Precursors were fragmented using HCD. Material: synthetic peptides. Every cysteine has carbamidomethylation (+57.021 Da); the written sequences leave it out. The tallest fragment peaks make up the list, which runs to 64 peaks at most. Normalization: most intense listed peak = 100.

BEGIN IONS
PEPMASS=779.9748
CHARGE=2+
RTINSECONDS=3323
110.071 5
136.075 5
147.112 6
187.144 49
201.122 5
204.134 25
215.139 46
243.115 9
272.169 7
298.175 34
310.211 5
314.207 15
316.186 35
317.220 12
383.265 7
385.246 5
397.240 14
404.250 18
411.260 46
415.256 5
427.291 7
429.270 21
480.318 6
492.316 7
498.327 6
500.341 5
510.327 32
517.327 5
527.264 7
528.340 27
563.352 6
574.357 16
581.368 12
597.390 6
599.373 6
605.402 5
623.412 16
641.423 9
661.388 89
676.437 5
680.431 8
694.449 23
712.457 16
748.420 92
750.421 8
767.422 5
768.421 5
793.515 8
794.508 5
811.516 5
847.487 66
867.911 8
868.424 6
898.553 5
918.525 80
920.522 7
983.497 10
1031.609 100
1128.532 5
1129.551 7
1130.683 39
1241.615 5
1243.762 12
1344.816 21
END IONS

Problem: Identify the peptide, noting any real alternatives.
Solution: TITLVLAVSSGLSLGK
Reliability: 0.99

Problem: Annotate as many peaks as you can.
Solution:
  147.112 y(1)
  187.144 a(2)
  201.122 internal LS
  204.134 y(2)
  215.139 b(2)
  298.175 b(3)-18
  314.207 internal TLV
  316.186 b(3)
  317.220 y(3)
  383.265 internal VLAV
  404.250 y(4)
  411.260 b(4)-18
  427.291 internal ITLV
  429.270 b(4)
  500.341 a(5)
  510.327 b(5)-18
  528.340 b(5)
  574.357 y(6)
  623.412 b(6)-18
  641.423 b(6)
  661.388 y(7)
  694.449 b(7)-18
  712.457 b(7)
  748.420 y(8)
  793.515 b(8)-18
  847.487 y(9)
  898.553 b(9)
  918.525 y(10)
  1031.609 y(11)
  1130.683 y(12)
  1243.762 y(13)
  1344.816 y(14)

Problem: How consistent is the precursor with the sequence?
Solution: By calculation the m/z is 779.9744, which means an error of +0.6 ppm.

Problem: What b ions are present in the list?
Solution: b2, b3, b4, b5, b6, b7 and b9.

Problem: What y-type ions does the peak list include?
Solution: y1, y2, y3, y4, y6, y7, y8, y9, y10, y11, y12, y13 and y14.